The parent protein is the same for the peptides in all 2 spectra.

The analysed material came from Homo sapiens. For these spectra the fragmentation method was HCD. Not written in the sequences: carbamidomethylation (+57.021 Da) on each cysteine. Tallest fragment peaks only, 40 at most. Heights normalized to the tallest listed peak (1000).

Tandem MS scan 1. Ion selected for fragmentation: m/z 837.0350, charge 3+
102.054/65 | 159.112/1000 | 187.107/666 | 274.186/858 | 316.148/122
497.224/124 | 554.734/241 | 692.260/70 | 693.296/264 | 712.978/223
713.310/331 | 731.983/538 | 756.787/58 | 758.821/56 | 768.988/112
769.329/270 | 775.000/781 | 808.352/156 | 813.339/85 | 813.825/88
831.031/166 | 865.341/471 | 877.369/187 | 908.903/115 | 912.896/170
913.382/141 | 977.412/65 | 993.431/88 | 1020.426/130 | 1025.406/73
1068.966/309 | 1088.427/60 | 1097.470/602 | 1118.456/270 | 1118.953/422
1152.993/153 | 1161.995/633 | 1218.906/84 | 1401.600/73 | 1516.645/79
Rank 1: SVEGPSQAKIECDDKGDGSCDVR
Certainty: almost certain
Ion assignments:
102.054/65 (Imm-E) | 159.112/1000 (a_2) | 187.107/666 (b_2) | 274.186/858 (y_2) | 316.148/122 (b_3)
497.224/124 (y_9 2+) | 554.734/241 (y_10 2+) | 692.260/70 (y_12 2+) | 693.296/264 (y_6) | 712.978/223 (n/a)
713.310/331 (n/a) | 731.983/538 (y_20 3+) | 756.787/58 (y_13 2+) | 758.821/56 (b_14 2+) | 768.988/112 (n/a)
769.329/270 (n/a) | 775.000/781 (y_21 3+) | 808.352/156 (n/a) | 813.339/85 (y_14 2+) | 813.825/88 (n/a)
831.031/166 (prec-H2O 3+) | 865.341/471 (y_8) | 877.369/187 (y_15 2+) | 908.903/115 (b_17 2+) | 912.896/170 (y_16 2+)
913.382/141 (n/a) | 977.412/65 (n/a) | 993.431/88 (y_9) | 1020.426/130 (y_18 2+) | 1025.406/73 (n/a)
1068.966/309 (y_19 2+) | 1088.427/60 (n/a) | 1097.470/602 (y_20 2+) | 1118.456/270 (b_21 2+) | 1118.953/422 (b_21 2+ M+1)
1152.993/153 (y_21-H2O 2+) | 1161.995/633 (y_21 2+) | 1218.906/84 (n/a) | 1401.600/73 (n/a) | 1516.645/79 (b_14)

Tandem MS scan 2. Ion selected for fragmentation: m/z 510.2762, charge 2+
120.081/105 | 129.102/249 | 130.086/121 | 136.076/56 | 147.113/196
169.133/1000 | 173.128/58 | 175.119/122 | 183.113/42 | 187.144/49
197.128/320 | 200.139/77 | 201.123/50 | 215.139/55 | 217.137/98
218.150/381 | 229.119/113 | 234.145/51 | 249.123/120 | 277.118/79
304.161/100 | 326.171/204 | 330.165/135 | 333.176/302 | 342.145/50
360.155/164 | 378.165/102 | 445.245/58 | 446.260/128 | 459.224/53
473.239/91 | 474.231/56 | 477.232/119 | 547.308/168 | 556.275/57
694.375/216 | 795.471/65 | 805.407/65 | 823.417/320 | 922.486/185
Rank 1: PVEFTIDAK
Certainty: almost certain
Ion assignments:
120.081/105 (Imm-F) | 129.102/249 (y_1-H2O) | 130.086/121 (y_1-NH3) | 136.076/56 (n/a) | 147.113/196 (y_1)
169.133/1000 (a_2) | 173.128/58 (n/a) | 175.119/122 (n/a) | 183.113/42 (n/a) | 187.144/49 (internal TI-CO)
197.128/320 (b_2) | 200.139/77 (y_2-H2O) | 201.123/50 (y_2-NH3) | 215.139/55 (internal TI) | 217.137/98 (n/a)
218.150/381 (y_2) | 229.119/113 (internal VE) | 234.145/51 (n/a) | 249.123/120 (internal FT) | 277.118/79 (internal EF)
304.161/100 (n/a) | 326.171/204 (b_3) | 330.165/135 (internal TID) | 333.176/302 (y_3) | 342.145/50 (n/a)
360.155/164 (internal EFT-H2O) | 378.165/102 (internal EFT) | 445.245/58 (a_4) | 446.260/128 (y_4) | 459.224/53 (n/a)
473.239/91 (b_4) | 474.231/56 (n/a) | 477.232/119 (internal VEFT) | 547.308/168 (y_5) | 556.275/57 (b_5-H2O)
694.375/216 (y_6) | 795.471/65 (n/a) | 805.407/65 (y_7-H2O) | 823.417/320 (y_7) | 922.486/185 (y_8)

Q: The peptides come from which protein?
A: Filamin-A (FLNA, P21333).